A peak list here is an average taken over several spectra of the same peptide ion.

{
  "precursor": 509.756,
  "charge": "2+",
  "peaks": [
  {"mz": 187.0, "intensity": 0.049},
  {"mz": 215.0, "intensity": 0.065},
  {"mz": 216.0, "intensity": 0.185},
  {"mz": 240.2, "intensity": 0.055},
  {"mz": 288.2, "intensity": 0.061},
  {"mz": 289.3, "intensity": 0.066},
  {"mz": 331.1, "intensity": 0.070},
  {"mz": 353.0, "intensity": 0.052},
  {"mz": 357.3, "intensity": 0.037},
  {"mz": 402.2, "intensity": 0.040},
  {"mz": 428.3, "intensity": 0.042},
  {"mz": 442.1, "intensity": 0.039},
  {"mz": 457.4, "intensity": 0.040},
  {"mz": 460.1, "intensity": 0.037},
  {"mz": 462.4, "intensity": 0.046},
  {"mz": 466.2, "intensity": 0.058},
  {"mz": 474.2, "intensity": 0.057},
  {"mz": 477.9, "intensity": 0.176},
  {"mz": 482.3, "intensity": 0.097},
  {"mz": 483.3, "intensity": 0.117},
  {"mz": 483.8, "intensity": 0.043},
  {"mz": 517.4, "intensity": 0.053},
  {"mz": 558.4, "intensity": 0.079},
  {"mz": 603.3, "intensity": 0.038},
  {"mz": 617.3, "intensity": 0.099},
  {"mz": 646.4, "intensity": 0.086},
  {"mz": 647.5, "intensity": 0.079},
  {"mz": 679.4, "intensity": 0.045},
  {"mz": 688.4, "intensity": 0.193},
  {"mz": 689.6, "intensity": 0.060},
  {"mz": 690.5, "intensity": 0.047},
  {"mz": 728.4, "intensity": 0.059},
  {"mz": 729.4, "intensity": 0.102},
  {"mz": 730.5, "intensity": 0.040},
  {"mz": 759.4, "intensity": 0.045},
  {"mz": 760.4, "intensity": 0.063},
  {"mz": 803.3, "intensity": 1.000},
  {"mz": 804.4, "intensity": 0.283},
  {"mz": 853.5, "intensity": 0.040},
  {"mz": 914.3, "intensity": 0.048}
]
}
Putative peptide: SQDAEDIIK 99%
Matched intensity: 53%; Bond coverage: 6 of 8; Protein match: Glucose-6-phosphate 1-dehydrogenase gcd1 (gcd1, O59812); Taxon: Schizosaccharomyces pombe; Residues the ladder does not order: E5-D6, I8-K9
Annotation: 216.0 -> b2 | 331.1 -> b3 | 466.2 -> y8^2+ | 617.3 -> y5 | 646.4 -> b6 | 688.4 -> y6 | 689.6 -> y6 13C | 759.4 -> b7 | 803.3 -> y7 | 804.4 -> y7 13C

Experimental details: Derived from Schizosaccharomyces pombe. For these spectra the fragmentation method was CID. Fragment masses are of low resolution, good to about 0.5 m/z.